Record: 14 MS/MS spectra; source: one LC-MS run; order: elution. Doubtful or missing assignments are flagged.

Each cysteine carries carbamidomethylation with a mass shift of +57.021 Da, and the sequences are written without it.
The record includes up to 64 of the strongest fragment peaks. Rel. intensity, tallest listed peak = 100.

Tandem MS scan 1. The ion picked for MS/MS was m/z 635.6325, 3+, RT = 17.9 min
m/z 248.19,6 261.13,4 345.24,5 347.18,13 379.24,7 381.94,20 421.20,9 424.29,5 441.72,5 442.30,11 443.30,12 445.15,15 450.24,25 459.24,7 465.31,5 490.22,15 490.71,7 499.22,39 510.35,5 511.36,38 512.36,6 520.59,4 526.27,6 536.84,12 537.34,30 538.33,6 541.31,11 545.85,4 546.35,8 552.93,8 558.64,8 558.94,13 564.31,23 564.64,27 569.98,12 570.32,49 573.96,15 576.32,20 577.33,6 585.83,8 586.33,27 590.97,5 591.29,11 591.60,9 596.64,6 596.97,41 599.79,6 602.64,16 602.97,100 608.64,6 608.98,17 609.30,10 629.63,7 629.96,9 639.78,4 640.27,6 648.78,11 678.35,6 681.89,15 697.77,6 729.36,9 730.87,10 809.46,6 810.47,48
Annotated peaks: 248.19 (y_2 +PK[Label:2H(4)]), 511.36 (y_4 +TR[Label:13C(6)]), 810.47 (y_7 +PSD), 730.87 (y_12²⁺), 445.15 (b_3 +DR[Label:13C(6)]S[Phospho]), 421.20 (b_6²⁺ +PHR[Label:13C(6)]), 697.77 (b_11²⁺), 681.89 (y_12-H3PO4²⁺), 261.13 (b_2-NH3), 347.18 (b_3-H3PO4), 499.22 (b_8-H3PO4²⁺), 648.78 (b_11-H3PO4²⁺), 602.97 (precursor-H3PO4³⁺), 629.63 (precursor-H2O³⁺), 629.96 (precursor-NH3³⁺)
Suggested sequence: DR[Label:13C(6)]S[Phospho]PHR[Label:13C(6)]SS[Phospho]PSDTR[Label:13C(6)]PK[Label:2H(4)] (50%)
Observed mass: 1903.876 Da

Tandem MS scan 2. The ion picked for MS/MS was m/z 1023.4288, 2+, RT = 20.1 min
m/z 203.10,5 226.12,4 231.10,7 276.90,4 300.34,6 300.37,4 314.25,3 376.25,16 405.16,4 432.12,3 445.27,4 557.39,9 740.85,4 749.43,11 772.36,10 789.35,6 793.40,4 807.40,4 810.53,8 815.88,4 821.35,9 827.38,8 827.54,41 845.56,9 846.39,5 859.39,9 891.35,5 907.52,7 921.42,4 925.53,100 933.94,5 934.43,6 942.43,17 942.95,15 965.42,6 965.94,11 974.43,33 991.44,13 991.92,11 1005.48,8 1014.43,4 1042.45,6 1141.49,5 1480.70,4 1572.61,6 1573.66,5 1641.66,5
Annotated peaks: 376.25 (y_3 +PQK[Label:2H(4)]), 1042.45 (y_8), 1641.66 (y_14), 821.35 (y_14²⁺), 231.10 (b_2 +TE), 405.16 (b_4 +SS), 1141.49 (b_11), 445.27 (y_4-H3PO4), 807.40 (y_7-H3PO4), 772.36 (y_14-H3PO4²⁺), 789.35 (y_14-CH4SO²⁺), 815.88 (y_15-H3PO4²⁺), 859.39 (y_16-H3PO4²⁺), 1572.61 (b_15-H3PO4), 203.10 (a_2), 974.43 (precursor-H3PO4²⁺), 991.44 (precursor-CH4SO²⁺), 1014.43 (precursor-H2O²⁺)
Suggested sequence: TESSPSEASQHSM[Oxidation]QS[Phospho]PQK[Label:2H(4)] (85%)
Modified residues: oxidation on M13, phosphorylation on S15 and a SILAC label on K18; Elemental formula: C77H121[2H]4N24O37PS; Theoretical neutral mass: 2044.8347 Da; Explained intensity: 31%; Observed mass: 2044.843 Da; Stretches of unproven order: T1-E2, P5-Q10, S12-S15, P16-K18

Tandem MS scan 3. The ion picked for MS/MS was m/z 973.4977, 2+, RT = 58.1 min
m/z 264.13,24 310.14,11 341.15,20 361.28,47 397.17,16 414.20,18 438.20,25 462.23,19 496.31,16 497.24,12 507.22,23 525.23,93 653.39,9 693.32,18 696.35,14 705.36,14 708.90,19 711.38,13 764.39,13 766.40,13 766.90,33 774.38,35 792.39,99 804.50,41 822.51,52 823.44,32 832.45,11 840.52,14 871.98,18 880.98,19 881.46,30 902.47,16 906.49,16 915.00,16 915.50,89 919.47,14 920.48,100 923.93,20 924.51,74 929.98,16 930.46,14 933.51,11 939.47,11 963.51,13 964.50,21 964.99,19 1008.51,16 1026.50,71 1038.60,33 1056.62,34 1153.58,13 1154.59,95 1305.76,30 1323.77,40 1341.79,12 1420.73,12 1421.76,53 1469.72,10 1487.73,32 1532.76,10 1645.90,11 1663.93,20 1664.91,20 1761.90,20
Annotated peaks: 361.28 (y_3 +PIK[Label:2H(4)]), 823.44 (y_7), 920.48 (y_8 +P), 1154.59 (y_10 +PH), 1421.76 (y_13 +PAV), 711.38 (y_13²⁺), 1761.90 (y_16 +PDQ), 881.46 (y_16²⁺), 929.98 (y_17²⁺ +P), 397.17 (b_4), 525.23 (b_5 +Q), 693.32 (b_7 +PA), 792.39 (b_8 +V), 1026.50 (b_10 +PH), 822.51 (y_8-H3PO4), 902.47 (y_8-H2O), 1056.62 (y_10-H3PO4), 1323.77 (y_13-H3PO4), 766.40 (y_14-H2O²⁺), 766.90 (y_14-NH3²⁺), 1663.93 (y_16-H3PO4), 832.45 (y_16-H3PO4²⁺), 880.98 (y_17-H3PO4²⁺), 264.13 (b_3-H2O), 507.22 (b_5-H2O), 774.38 (b_8-H2O), 1008.51 (b_10-H2O), 1487.73 (b_15-H3PO4), 497.24 (a_5), 764.39 (a_8), 924.51 (precursor-H3PO4²⁺), 964.99 (precursor-NH3²⁺), 310.14 (internal PPD), 341.15 (internal PDQ), 438.20 (internal PPDQ)
Suggested sequence: SPPDQPAVPHPPPST[Phospho]PIK[Label:2H(4)] (80%) or SPPDQPAVPHPPPS[Phospho]TPIK[Label:2H(4)] (10%)
Observed mass: 1944.981 Da

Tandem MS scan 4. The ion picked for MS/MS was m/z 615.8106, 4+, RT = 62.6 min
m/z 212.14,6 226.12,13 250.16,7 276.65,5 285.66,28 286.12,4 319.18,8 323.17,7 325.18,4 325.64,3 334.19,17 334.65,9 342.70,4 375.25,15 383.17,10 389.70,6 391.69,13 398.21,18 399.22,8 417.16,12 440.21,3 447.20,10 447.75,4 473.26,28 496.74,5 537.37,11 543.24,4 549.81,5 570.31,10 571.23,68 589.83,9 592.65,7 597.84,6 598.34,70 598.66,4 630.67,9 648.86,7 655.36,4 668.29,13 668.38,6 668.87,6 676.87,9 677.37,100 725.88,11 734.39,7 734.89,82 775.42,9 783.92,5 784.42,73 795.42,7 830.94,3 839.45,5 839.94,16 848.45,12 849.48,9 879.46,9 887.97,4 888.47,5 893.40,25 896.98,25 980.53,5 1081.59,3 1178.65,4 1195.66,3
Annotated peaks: 375.25 (y_3 +PPR[Label:13C(6)]), 537.37 (y_4 +R[Label:13C(6)]), 549.81 (y_9²⁺), 598.34 (y_10²⁺ +P), 399.22 (y_10³⁺), 648.86 (y_11²⁺ +T), 677.37 (y_12²⁺ +G), 734.89 (y_13²⁺ +D), 784.42 (y_14²⁺ +V), 848.45 (y_15²⁺ +Q), 896.98 (y_16²⁺ +P), 630.67 (y_17³⁺ +P), 250.16 (b_2 +SR[Label:13C(6)]), 417.16 (b_3 +S[Phospho]), 571.23 (b_5 +PG), 286.12 (b_5²⁺), 668.29 (b_6 +P), 334.65 (b_6²⁺), 383.17 (b_7²⁺ +P), 893.40 (b_8 +Q), 447.20 (b_8²⁺), 496.74 (b_9²⁺ +V), 980.53 (y_8-NH3), 1081.59 (y_9-NH3), 589.83 (y_10-NH3²⁺), 725.88 (y_13-H2O²⁺), 775.42 (y_14-H2O²⁺), 839.45 (y_15-H2O²⁺), 839.94 (y_15-NH3²⁺), 887.97 (y_16-H2O²⁺), 888.47 (y_16-NH3²⁺), 319.18 (b_3-H3PO4), 473.26 (b_5-H3PO4), 570.31 (b_6-H3PO4), 285.66 (b_6-H3PO4²⁺), 325.64 (b_6-H2O²⁺), 334.19 (b_7-H3PO4²⁺), 795.42 (b_8-H3PO4), 398.21 (b_8-H3PO4²⁺), 447.75 (b_9-H3PO4²⁺), 543.24 (a_5), 226.12 (internal PQ), 323.17 (internal PPQ), 325.18 (internal PQV), 440.21 (internal PQVD)
Suggested sequence: SR[Label:13C(6)]S[Phospho]PGPPQVDGTPTMSLER[Label:13C(6)]PPR[Label:13C(6)] (98%)
Modified residues: a heavy SILAC label on R2, phosphorylation on S3, a heavy SILAC label on R19 and a heavy SILAC label on R22; Elemental formula: C81[13C]18H165N32O36PS; Theoretical neutral mass: 2459.2126 Da; Explained intensity: 87%; Observed mass: 2459.213 Da; Stretches of unproven order: S1-R2, P4-G5, T14-E18, P20-R22

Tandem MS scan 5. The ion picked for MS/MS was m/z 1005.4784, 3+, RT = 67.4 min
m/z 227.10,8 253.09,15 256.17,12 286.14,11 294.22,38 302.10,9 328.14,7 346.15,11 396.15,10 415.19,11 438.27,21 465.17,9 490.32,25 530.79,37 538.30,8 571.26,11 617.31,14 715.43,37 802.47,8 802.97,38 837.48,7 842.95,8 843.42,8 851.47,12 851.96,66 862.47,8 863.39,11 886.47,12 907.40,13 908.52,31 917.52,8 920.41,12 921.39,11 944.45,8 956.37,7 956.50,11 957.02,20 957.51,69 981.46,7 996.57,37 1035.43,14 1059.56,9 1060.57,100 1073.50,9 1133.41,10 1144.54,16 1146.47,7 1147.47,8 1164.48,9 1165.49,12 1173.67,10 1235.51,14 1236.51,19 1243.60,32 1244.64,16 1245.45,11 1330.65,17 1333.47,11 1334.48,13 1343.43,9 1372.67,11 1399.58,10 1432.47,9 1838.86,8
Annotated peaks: 490.32 (y_4), 715.43 (y_6 +PQ), 862.47 (y_7 +M[Oxidation]), 1060.57 (y_9 +PT), 530.79 (y_9²⁺), 1173.67 (y_10 +I), 617.31 (b_5), 843.42 (b_7 +PE), 944.45 (b_8 +T), 1073.50 (b_9 +E), 1144.54 (b_10 +A), 1243.60 (b_11 +V), 1330.65 (b_12 +S), 921.39 (b_16²⁺), 996.57 (y_9-CH4SO), 328.14 (internal PTM[Oxidation]-H2O), 346.15 (internal PTM[Oxidation]), 571.26 (internal PTM[Oxidation]PQ)
Suggested sequence: K[Label:2H(4)]EEPEPETEAVSSS[Phospho]QEIPTM[Oxidation]PQPIEK[Label:2H(4)] (50%) or K[Label:2H(4)]EEPEPETEAVSS[Phospho]SQEIPTM[Oxidation]PQPIEK[Label:2H(4)] (30%) or K[Label:2H(4)]EEPEPETEAVS[Phospho]SSQEIPTM[Oxidation]PQPIEK[Label:2H(4)] (5%)
Observed mass: 3013.413 Da

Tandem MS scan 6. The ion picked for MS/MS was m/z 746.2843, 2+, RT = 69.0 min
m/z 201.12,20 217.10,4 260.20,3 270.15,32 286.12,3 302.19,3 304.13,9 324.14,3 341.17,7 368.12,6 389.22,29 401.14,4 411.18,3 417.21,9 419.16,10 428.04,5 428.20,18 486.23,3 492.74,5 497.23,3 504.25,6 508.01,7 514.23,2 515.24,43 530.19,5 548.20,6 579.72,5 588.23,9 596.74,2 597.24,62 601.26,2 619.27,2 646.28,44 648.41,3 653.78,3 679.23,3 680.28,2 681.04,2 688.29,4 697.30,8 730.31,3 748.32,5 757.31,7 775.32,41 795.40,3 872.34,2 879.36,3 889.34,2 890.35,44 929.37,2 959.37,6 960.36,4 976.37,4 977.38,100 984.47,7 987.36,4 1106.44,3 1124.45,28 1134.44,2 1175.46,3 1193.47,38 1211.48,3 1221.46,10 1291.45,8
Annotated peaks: 341.17 (y_2 +CR[Label:13C(6)]), 428.20 (y_3 +S), 515.24 (y_4 +S), 646.28 (y_5 +M), 775.32 (y_6 +E), 890.35 (y_7 +D), 977.38 (y_8 +S), 1124.45 (y_9 +F), 1291.45 (y_10 +S[Phospho]), 201.12 (b_2 +SL), 368.12 (b_3 +S[Phospho]), 324.14 (y_2-NH3), 411.18 (y_3-NH3), 497.23 (y_4-H2O), 757.31 (y_6-H2O), 872.34 (y_7-H2O), 959.37 (y_8-H2O), 960.36 (y_8-NH3), 1106.44 (y_9-H2O), 1193.47 (y_10-H3PO4), 597.24 (y_10-H3PO4²⁺), 653.78 (y_11-H3PO4²⁺), 270.15 (b_3-H3PO4), 417.21 (b_4-H3PO4), 504.25 (b_5-H3PO4), 619.27 (b_6-H3PO4), 748.32 (b_7-H3PO4), 879.36 (b_8-H3PO4), 697.30 (precursor-H3PO4²⁺)
Suggested sequence: SLS[Phospho]FSDEMSSCR[Label:13C(6)] (99%)
Modified residues: phosphorylation on S3 and a heavy SILAC label on R12; Elemental formula: C49[13C]6H89N16O26PS2; Theoretical neutral mass: 1490.5514 Da; Explained intensity: 76%; Observed mass: 1490.554 Da; Stretches of unproven order: S1-L2, C11-R12

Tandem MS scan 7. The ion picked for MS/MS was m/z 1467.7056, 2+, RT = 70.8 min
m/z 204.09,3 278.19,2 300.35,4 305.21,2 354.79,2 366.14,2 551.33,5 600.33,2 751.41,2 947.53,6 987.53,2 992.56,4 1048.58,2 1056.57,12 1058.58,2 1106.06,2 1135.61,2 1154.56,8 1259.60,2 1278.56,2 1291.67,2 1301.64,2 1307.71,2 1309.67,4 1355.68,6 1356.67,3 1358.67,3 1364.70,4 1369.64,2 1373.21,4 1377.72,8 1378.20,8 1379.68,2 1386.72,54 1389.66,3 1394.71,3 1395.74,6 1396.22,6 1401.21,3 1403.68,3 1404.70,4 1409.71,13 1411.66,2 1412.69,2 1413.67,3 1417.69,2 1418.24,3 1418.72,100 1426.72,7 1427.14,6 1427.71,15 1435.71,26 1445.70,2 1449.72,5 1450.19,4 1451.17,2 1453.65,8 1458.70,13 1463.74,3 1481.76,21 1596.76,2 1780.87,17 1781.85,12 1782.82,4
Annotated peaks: 551.33 (y_4), 751.41 (y_6 +AE), 947.53 (y_8 +PV), 1048.58 (y_9 +T), 1135.61 (y_10 +S), 1307.71 (y_12 +TA), 1394.71 (y_13 +S), 1481.76 (y_14 +S), 1780.87 (y_17 +PSD), 1358.67 (y_25²⁺), 987.53 (b_9), 1453.65 (b_13), 1463.74 (y_14-H2O), 1301.64 (y_24-NH3²⁺), 1309.67 (y_25-H3PO4²⁺), 1056.57 (b_10-H3PO4), 1355.68 (b_13-H3PO4), 1418.72 (precursor-H3PO4²⁺), 1435.71 (precursor-CH4SO²⁺), 1458.70 (precursor-H2O²⁺)
Suggested sequence: M[Oxidation]APTPIPTR[Label:13C(6)]S[Phospho]PSDSSTASTPVAEQIER[Label:13C(6)] (95%)
Modified residues: oxidation on M1, a heavy SILAC label on R9, phosphorylation on S10 and a heavy SILAC label on R27; Elemental formula: C106[13C]12H197N34O48PS; Theoretical neutral mass: 2933.3880 Da; Explained intensity: 51%; Observed mass: 2933.397 Da; Stretches of unproven order: M1-A2, P3-R9, P11-D13, T16-A17, P20-V21, A22-E23, Q24-R27

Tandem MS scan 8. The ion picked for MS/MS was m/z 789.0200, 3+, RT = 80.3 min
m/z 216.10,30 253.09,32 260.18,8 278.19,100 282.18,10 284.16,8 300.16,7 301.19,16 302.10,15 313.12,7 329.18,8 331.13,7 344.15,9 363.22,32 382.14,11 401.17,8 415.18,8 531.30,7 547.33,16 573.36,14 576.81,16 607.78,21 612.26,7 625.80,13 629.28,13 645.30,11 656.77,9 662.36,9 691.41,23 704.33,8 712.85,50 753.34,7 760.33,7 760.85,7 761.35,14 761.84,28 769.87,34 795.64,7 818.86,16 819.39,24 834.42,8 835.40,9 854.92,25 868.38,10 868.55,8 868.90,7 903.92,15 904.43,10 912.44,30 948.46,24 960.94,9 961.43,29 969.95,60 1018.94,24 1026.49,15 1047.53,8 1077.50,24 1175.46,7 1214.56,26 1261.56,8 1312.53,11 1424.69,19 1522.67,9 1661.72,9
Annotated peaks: 278.19 (y_2 +PR[Label:13C(6)]), 645.30 (y_5 +SLS[Phospho]), 760.33 (y_6 +D), 1175.46 (y_10), 1312.53 (y_11 +H), 656.77 (y_11²⁺), 1522.67 (y_13 +PL), 761.84 (y_13²⁺), 818.86 (y_14²⁺ +N), 868.38 (y_15²⁺ +V), 903.92 (y_16²⁺ +A), 961.43 (y_17²⁺ +D), 1018.94 (y_18²⁺ +D), 216.10 (b_3 +GSA), 329.18 (b_4 +L), 960.94 (b_19²⁺), 260.18 (y_2-H2O), 547.33 (y_5-H3PO4), 662.36 (y_6-H3PO4), 834.42 (y_8-H3PO4), 948.46 (y_9-H3PO4), 1077.50 (y_10-H3PO4), 1214.56 (y_11-H3PO4), 607.78 (y_11-H3PO4²⁺), 1424.69 (y_13-H3PO4), 712.85 (y_13-H3PO4²⁺), 753.34 (y_13-NH3²⁺), 769.87 (y_14-H3PO4²⁺), 819.39 (y_15-H3PO4²⁺), 854.92 (y_16-H3PO4²⁺), 912.44 (y_17-H3PO4²⁺), 969.95 (y_18-H3PO4²⁺), 1026.49 (y_19-H3PO4²⁺), 612.26 (b_7-H2O), 301.19 (a_4), 300.16 (internal ALD), 302.10 (internal DDA), 344.15 (internal LDD), 401.17 (internal DDAV), 415.18 (internal ALDD)
Suggested sequence: GSALDDAVNPLHENGDDSLS[Phospho]PR[Label:13C(6)] (95%) or GSALDDAVNPLHENGDDS[Phospho]LSPR[Label:13C(6)] (5%)
Modified residues: phosphorylation on S20 and a heavy SILAC label on R22; Elemental formula: C87[13C]6H148N29O41P; Theoretical neutral mass: 2364.0326 Da; Explained intensity: 73%; Observed mass: 2364.038 Da; Stretches of unproven order: G1-A3, P10-L11, E13-D16, S18-L19, P21-R22

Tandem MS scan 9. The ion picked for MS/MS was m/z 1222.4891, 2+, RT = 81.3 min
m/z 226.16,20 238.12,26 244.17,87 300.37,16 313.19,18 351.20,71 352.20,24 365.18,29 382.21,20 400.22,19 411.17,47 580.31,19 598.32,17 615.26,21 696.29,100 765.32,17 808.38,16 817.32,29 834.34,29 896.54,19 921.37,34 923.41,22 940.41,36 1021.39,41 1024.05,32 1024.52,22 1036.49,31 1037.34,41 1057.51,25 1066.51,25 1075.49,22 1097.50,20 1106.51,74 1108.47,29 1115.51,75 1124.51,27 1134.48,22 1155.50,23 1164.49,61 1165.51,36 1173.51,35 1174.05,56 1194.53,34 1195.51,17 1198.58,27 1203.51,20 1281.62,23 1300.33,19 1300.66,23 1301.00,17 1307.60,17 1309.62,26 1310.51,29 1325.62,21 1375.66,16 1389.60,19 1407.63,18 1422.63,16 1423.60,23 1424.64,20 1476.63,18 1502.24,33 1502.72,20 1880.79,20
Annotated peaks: 244.17 (y_2 +PK), 411.17 (y_3 +S[Phospho]), 696.29 (y_6 +PTS), 1310.51 (y_12), 1423.60 (y_13 +L), 834.34 (y_15²⁺ +ED), 1021.39 (b_10), 1134.48 (b_11 +L), 1407.63 (b_14 +SSV), 226.16 (y_2-H2O), 313.19 (y_3-H3PO4), 400.22 (y_4-H3PO4), 598.32 (y_6-H3PO4), 765.32 (y_7-H3PO4), 1325.62 (y_13-H3PO4), 351.20 (b_4-H3PO4), 615.26 (b_6-H2O), 808.38 (b_9-H3PO4), 923.41 (b_10-H3PO4), 1036.49 (b_11-H3PO4), 1203.51 (b_12-H2O), 1309.62 (b_14-H3PO4), 1389.60 (b_14-H2O), 1476.63 (b_15-H2O), 1173.51 (precursor-H3PO4²⁺)
Suggested sequence: LPAS[Phospho]PSGSEDLSSVSSS[Phospho]PTSS[Phospho]PK (50%) or LPAS[Phospho]PSGSEDLSS[Phospho]VSSSPTSS[Phospho]PK (15%) or LPAS[Phospho]PSGSEDLSSVS[Phospho]SSPTSS[Phospho]PK (15%) or LPAS[Phospho]PSGSEDLSSVSS[Phospho]SPTSS[Phospho]PK (10%)
Observed mass: 2442.964 Da

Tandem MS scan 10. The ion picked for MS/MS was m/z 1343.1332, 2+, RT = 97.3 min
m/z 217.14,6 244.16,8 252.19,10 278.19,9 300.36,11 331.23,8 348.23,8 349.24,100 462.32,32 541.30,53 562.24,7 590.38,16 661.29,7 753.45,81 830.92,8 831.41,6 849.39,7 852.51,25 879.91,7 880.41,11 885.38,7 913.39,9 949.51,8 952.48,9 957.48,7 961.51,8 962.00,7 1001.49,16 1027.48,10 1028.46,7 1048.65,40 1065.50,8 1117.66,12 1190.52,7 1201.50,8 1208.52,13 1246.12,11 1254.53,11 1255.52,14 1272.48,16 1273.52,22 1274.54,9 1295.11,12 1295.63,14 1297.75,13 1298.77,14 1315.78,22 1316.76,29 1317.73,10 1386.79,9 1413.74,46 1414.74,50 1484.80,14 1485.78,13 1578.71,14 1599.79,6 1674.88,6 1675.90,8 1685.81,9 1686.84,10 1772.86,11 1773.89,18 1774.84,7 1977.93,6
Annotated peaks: 252.19 (y_2 +TK[Label:2H(4)]), 349.24 (y_3 +P), 462.32 (y_4 +L), 590.38 (y_5 +Q), 753.45 (y_6 +Y), 852.51 (y_7 +V), 1048.65 (y_9 +PV), 1413.74 (y_12 +PTS[Phospho]), 1772.86 (y_16), 913.39 (b_8), 1201.50 (b_11 +SSN), 331.23 (y_3-H2O), 1117.66 (y_10-H3PO4), 1315.78 (y_12-H3PO4), 1386.79 (y_13-H3PO4), 849.39 (b_8-CH4SO), 1254.53 (b_12-H2O), 217.14 (a_2), 661.29 (internal PTS[Phospho]PVV), 1414.74 (y_12 13C)
Suggested sequence: LMETSM[Oxidation]GFSSNAPTS[Phospho]PVVYQLPTK[Label:2H(4)] (90%)
Modified residues: oxidation on M6, phosphorylation on S15 and a SILAC label on K24; Elemental formula: C114H178[2H]4N27O41PS2; Theoretical neutral mass: 2684.2417 Da; Explained intensity: 50%; Observed mass: 2684.252 Da; Stretches of unproven order: L1-F8, S9-N11, P13-S15, P16-V17, T23-K24

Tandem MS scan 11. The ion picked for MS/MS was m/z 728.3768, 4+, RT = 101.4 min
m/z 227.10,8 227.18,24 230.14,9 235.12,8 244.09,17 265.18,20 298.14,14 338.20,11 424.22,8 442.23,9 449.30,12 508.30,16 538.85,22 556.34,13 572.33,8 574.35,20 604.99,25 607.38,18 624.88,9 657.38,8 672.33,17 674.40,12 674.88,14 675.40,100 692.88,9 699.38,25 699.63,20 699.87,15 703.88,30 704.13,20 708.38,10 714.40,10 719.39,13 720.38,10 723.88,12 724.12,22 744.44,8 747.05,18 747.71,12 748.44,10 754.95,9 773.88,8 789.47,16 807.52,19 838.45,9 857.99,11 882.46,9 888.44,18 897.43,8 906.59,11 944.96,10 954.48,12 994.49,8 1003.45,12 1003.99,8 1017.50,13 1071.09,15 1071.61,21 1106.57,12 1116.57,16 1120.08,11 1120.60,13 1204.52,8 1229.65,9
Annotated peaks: 265.18 (y_2 +NK[Label:2H(4)]), 449.30 (y_4 +AL), 675.40 (y_6 +PE), 338.20 (y_6²⁺), 807.52 (y_7 +K[Label:2H(4)]), 906.59 (y_8 +V), 538.85 (y_10²⁺ +GL), 624.88 (y_12²⁺ +GD), 754.95 (y_14²⁺ +FI), 838.45 (y_15²⁺ +S[Phospho]), 604.99 (y_16³⁺ +H), 1120.08 (y_20²⁺), 747.05 (y_20³⁺), 672.33 (b_6), 657.38 (y_6-H2O), 789.47 (y_15-H3PO4²⁺), 857.99 (y_16-H3PO4²⁺), 1071.09 (y_20-H3PO4²⁺), 574.35 (b_6-H3PO4), 897.43 (b_17-H3PO4²⁺), 703.88 (precursor-H3PO4⁴⁺), 723.88 (precursor-H2O⁴⁺), 724.12 (precursor-NH3⁴⁺), 227.10 (internal PE), 298.14 (internal PEA), 704.13 (precursor-H3PO4⁴⁺ 13C)
Suggested sequence: K[Label:2H(4)]T[Phospho]GTTVPESIHS[Phospho]FIGDGLVK[Label:2H(4)]PEALNK[Label:2H(4)] (35%) or K[Label:2H(4)]TGT[Phospho]TVPESIHS[Phospho]FIGDGLVK[Label:2H(4)]PEALNK[Label:2H(4)] (30%) or K[Label:2H(4)]TGTT[Phospho]VPESIHS[Phospho]FIGDGLVK[Label:2H(4)]PEALNK[Label:2H(4)] (20%)
Observed mass: 2909.478 Da

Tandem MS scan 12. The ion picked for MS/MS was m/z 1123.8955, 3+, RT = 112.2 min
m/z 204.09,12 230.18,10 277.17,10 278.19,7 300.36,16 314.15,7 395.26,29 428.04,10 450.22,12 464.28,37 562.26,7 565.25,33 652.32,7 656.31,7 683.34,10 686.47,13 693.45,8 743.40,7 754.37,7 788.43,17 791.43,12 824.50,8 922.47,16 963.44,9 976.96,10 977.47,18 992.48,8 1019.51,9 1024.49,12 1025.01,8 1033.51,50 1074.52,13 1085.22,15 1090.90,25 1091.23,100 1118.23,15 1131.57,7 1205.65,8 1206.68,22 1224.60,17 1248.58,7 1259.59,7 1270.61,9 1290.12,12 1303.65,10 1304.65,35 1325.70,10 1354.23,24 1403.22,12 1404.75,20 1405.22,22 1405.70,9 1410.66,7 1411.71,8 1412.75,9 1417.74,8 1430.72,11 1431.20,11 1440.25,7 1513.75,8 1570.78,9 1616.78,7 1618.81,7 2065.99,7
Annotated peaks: 395.26 (y_3 +PFK[Label:2H(4)]), 562.26 (y_4 +S[Phospho]), 791.43 (y_6 +PK[Label:2H(4)]), 922.47 (y_7 +M), 1304.65 (y_11), 1417.74 (y_12 +I), 1403.22 (y_24²⁺), 450.22 (b_4), 565.25 (b_5 +D), 963.44 (b_9), 1248.58 (b_11 +WV), 754.37 (b_13²⁺ +R[Label:13C(6)]P), 976.96 (b_17²⁺), 2065.99 (b_18 +I), 1033.51 (b_18²⁺), 1131.57 (b_20²⁺ +PV), 1224.60 (b_22²⁺ +AD), 1290.12 (b_23²⁺ +M), 464.28 (y_4-H3PO4), 693.45 (y_6-H3PO4), 824.50 (y_7-H3PO4), 1019.51 (y_8-H2O), 1206.68 (y_11-H3PO4), 1325.70 (y_23-H3PO4²⁺), 1354.23 (y_24-H3PO4²⁺), 1024.49 (b_18-H2O²⁺), 1025.01 (b_18-NH3²⁺), 1091.23 (precursor-H3PO4³⁺), 1118.23 (precursor-NH3³⁺), 230.18 (internal PK[Label:2H(4)]), 656.31 (internal PGEQMI), 977.47 (b_17²⁺ 13C)
Suggested sequence: K[Label:2H(4)]DSDDGPIMWVR[Label:13C(6)]PGEQMIPVADMPK[Label:2H(4)]S[Phospho]PFK[Label:2H(4)] (90%)
Modified residues: a SILAC label on K1, a heavy SILAC label on R12, a SILAC label on K25, phosphorylation on S26 and a SILAC label on K29; Elemental formula: C139[13C]6H216[2H]12N37O46PS3; Theoretical neutral mass: 3368.6493 Da; Explained intensity: 63%; Observed mass: 3368.665 Da; Stretches of unproven order: K1-D4, G6-M9, W10-V11, R12-P13, G14-M17, P19-V20, A21-D22, P24-K25, P27-K29

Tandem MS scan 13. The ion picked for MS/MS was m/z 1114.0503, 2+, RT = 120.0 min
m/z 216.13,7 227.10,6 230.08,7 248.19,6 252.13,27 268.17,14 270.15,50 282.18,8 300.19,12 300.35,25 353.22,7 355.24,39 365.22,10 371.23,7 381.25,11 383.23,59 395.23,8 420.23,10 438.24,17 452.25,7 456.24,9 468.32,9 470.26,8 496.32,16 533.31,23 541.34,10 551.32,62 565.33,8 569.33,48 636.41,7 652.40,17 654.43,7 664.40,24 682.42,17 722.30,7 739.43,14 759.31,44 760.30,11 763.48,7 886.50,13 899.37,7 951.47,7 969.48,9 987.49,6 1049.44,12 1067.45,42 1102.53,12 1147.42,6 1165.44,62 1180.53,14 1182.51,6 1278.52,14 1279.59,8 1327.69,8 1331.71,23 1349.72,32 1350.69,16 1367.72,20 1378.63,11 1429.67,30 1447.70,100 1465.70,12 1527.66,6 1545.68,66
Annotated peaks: 248.19 (y_2 +PK[Label:2H(4)]), 759.31 (y_6), 1165.44 (y_10), 1278.52 (y_11 +L), 1545.68 (y_14 +PAV), 300.19 (b_3 +SVL), 569.33 (b_6 +PTA), 682.42 (b_7 +I), 899.37 (y_8-H3PO4), 1067.45 (y_10-H3PO4), 1147.42 (y_10-H2O), 1180.53 (y_11-H3PO4), 1447.70 (y_14-H3PO4), 1527.66 (y_14-H2O), 282.18 (b_3-H2O), 551.32 (b_6-H2O), 664.40 (b_7-H2O), 541.34 (a_6), 654.43 (a_7), 252.13 (internal PTA-H2O), 268.17 (internal PAV), 270.15 (internal PTA), 353.22 (internal AIPA), 381.25 (internal IPAV), 383.23 (internal LPTA)
Suggested sequence: SVLPTAIPAVLPAAS[Phospho]PCSS[Phospho]PK[Label:2H(4)] (70%) or SVLPTAIPAVLPAAS[Phospho]PCS[Phospho]SPK[Label:2H(4)] (15%)
Observed mass: 2226.086 Da

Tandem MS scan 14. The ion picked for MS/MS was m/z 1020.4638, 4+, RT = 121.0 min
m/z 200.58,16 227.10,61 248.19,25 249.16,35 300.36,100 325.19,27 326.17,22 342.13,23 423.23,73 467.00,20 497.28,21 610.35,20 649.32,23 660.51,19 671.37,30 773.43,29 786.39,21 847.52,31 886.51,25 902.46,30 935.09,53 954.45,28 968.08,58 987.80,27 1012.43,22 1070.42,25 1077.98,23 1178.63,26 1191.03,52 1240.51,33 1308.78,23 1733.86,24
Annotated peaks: 671.37 (y_6), 786.39 (y_7 +D), 1070.42 (y_20²⁺), 773.43 (b_7), 886.51 (b_8 +L), 1178.63 (b_10 +YE), 954.45 (y_9-H2O), 1077.98 (y_21-H3PO4²⁺), 1191.03 (y_23-H3PO4²⁺), 249.16 (a_2), 326.17 (internal PLD), 342.13 (internal DPE), 423.23 (internal PPLD), 497.28 (internal PLNTA), 649.32 (internal PPLDPE)
Suggested sequence: YLPLNTALYEPPLDPELPALDSDGDS[Phospho]DDGEDGR[Label:13C(6)]GDEK[Label:2H(4)] (30%) or YLPLNTALYEPPLDPELPALDS[Phospho]DGDSDDGEDGR[Label:13C(6)]GDEK[Label:2H(4)] (25%)
Observed mass: 4077.826 Da

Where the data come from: The sample was obtained from Homo sapiens. Sample conditions: strain: Jurkat (CD22BBz CAR clone) co-incubated with NALM6; material: cells; time: 15 min co-incubation; extract: phosphopeptides (TiO2 and Fe-NTA enrichment); fraction: high pH fraction 11. Cleavage enzyme: trypsin. The spectra come from Q Exactive HF-X, and fragmentation was by HCD.